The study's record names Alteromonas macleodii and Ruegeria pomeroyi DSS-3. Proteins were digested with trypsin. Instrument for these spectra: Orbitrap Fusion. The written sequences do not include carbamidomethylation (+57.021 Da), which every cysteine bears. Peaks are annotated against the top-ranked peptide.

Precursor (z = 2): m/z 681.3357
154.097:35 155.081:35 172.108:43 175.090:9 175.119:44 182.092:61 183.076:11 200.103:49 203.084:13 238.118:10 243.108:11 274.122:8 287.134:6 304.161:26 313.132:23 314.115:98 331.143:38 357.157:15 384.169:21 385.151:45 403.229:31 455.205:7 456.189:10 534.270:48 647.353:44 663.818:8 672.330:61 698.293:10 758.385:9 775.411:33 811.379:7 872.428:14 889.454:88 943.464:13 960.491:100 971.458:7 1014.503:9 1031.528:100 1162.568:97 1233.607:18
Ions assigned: y1 (175.12) | y2 (304.16) | y3 (403.23) | y4 (534.27) | y5 (647.35) | y6 (775.41) | y7 (889.45) | y8 (960.49) | y9 (1031.53) | y10 (1162.57) | y11 (1233.61) | b2 (200.10) | b3 (331.14) | y2-NH3 (287.13) | y6-NH3 (758.39) | y7-NH3 (872.43) | y8-NH3 (943.46) | y9-NH3 (1014.50) | b2-H2O (182.09) | b2-NH3 (183.08) | b3-H2O (313.13) | b3-NH3 (314.12) | b4-H2O (384.17) | b4-NH3 (385.15) | b5-H2O (455.21) | b5-NH3 (456.19) | b7-NH3 (698.29) | b8-NH3 (811.38) | a2 (172.11) | parent-H2O++ (672.33) | int. AM-CO (175.09) | int. AM (203.08) | int. NQ (243.11) | int. AMA (274.12)
Likeliest peptide: QAMAANQLMVER
Probability correct: 99%
PTMs: none; Calculated monoisotopic mass: 1360.6591 Da; Explained intensity: 92%; Bond coverage: 11 of 11; From protein: Crotonyl-CoA reductase (ccrA, Q5LXF6); Position in protein: 363-374; Organism: Ruegeria pomeroyi; Neutral mass: 1360.657 Da